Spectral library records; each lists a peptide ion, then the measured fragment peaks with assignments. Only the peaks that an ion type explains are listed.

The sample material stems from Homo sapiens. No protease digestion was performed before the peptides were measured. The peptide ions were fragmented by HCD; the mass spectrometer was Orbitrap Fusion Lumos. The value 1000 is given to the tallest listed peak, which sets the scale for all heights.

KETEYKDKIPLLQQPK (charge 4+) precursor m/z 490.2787
(129.10 791) <y1-H2O+>
(136.08 272) <immonium Y>
(226.15 86) <y2-H2O+>
(240.13 118) <b2-H2O+>
(244.16 401) <y2+>
(354.21 116) <y3-H2O+>
(355.20 129) <y3-NH3+>
(370.21 124) <internal LQQ>
(372.22 146) <y3+>
(411.55 117) <b10+++>
(412.25 352) <y7++>
(471.21 127) <b4-NH3+>
(482.27 119) <y4-H2O+>
(483.25 272) <y4-NH3+>
(486.02 245) <precursor-NH3++++>
(486.27 303) <precursor-NH3++++ isotope>
(486.52 272) <precursor-NH3++++ 2nd isotope>
(488.23 135) <b4+>
(500.28 480) <y4+>
(511.76 253) <b8++>
(559.30 99) <b9-H2O++>
(559.79 147) <b9-NH3++>
(568.30 268) <b9++>
(613.37 1000) <y5+>
(616.83 128) <b10++>
(651.30 106) <b5+>
(673.37 230) <b11++>
(726.45 242) <y6+>
(823.50 428) <y7+>
Estimated probability: 99%

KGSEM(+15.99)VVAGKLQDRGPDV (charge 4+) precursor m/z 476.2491
(186.12 144) <b2+>
(257.16 56) <internal AGK>
(275.12 179) <b5++>
(370.24 83) <internal KLQ>
(402.20 198) <b4+>
(460.25 51) <precursor-CH4SO++++>
(485.23 204) <b5-CH4SO+>
(514.28 104) <y9++>
(531.22 44) <b5-H2O+>
(542.79 238) <y10++>
(549.23 413) <b5+>
(569.30 97) <y11-H2O++>
(578.31 1000) <y11++>
(584.30 85) <b6-CH4SO+>
(595.63 32) <b17+++>
(620.31 117) <a6+>
(627.84 375) <y12++>
(630.29 32) <b6-H2O+>
(648.30 434) <b6+>
(658.31 98) <y6+>
(677.38 66) <y13++>
(769.35 30) <y7-NH3+>
(786.37 257) <y7+>
(899.46 366) <y8+>
(1084.57 43) <y10+>
(1155.61 29) <y11+>
Estimated probability: 99%

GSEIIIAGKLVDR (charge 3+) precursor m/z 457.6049
(117.07 178) <a2+>
(127.05 186) <b2-H2O+>
(145.06 204) <b2+>
(157.13 29) <internal IA-CO>
(175.12 190) <y1+>
(185.13 36) <internal IA>
(186.12 85) <internal GK>
(189.09 80) <internal SE-CO>
(199.07 53) <internal SE-H2O>
(199.18 446) <internal II-CO>
(215.14 182) <internal EI-CO>
(217.08 103) <internal SE>
(225.12 28) <internal EI-H2O>
(227.18 299) <internal II>
(243.13 180) <internal EI>
(256.09 327) <b3-H2O+>
(257.16 41) <internal AGK>
(274.10 150) <b3+>
(290.15 47) <y2+>
(298.21 33) <internal IIA>
(315.70 32) <y5++>
(338.21 55) <internal EII-H2O>
(340.26 48) <internal III>
(344.21 135) <y6++>
(356.22 103) <internal EII>
(359.19 35) <a4+>
(369.18 39) <b4-H2O+>
(370.24 40) <internal IAGK>
(379.73 476) <y7++>
(387.19 54) <b4+>
(389.21 171) <y3+>
(436.27 583) <y8++>
(451.60 97) <precursor-H2O+++>
(482.26 28) <b5-H2O+>
(492.81 561) <y9++>
(502.30 364) <y4+>
(549.36 319) <y10++>
(604.87 117) <y11-H2O++>
(613.88 186) <y11++>
(630.39 86) <y5+>
(687.41 537) <y6+>
(758.45 1000) <y7+>
(871.54 572) <y8+>
(984.62 127) <y9+>
Estimated probability: 99%

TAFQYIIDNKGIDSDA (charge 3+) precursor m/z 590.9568
(120.08 697) <immonium F>
(136.08 480) <immonium Y>
(145.10 467) <a2+>
(173.09 522) <b2+>
(187.07 138) <y2-H2O+>
(205.08 630) <y2+>
(320.16 286) <b3+>
(347.17 136) <internal AFQ>
(439.20 320) <internal FQY>
(448.22 616) <b4+>
(583.29 301) <a5+>
(593.27 289) <b5-H2O+>
(594.26 164) <b5-NH3+>
(611.28 1000) <b5+>
(705.34 146) <y7+>
(706.35 180) <b6-H2O+>
(724.37 377) <b6+>
(819.38 269) <y8+>
(916.40 159) <y9-H2O+>
(934.41 715) <y9+>
(1029.48 151) <y10-H2O+>
(1047.49 655) <y10+>
(1251.63 139) <b11+>
Estimated probability: 99%